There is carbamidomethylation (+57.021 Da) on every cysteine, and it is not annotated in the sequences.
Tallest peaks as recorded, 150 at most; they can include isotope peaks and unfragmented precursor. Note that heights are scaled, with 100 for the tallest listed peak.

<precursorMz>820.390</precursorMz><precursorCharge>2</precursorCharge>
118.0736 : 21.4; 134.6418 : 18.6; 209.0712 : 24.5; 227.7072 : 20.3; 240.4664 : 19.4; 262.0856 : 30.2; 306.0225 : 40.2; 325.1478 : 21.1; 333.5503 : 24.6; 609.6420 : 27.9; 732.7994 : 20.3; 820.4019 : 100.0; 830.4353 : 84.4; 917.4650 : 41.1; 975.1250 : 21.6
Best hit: CTSNFLSPEKQNSK - 60%
Labelled peaks: 830.4353 [y7]; 917.4650 [y8]; 262.0856 [b2]

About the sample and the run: Sample species: Homo sapiens. Experimental condition: run type: fraction series; material: kidney cortex biopsy, pooled; fraction: gel slice 08. Protease: trypsin. Acquisition instrument: Q Exactive HF.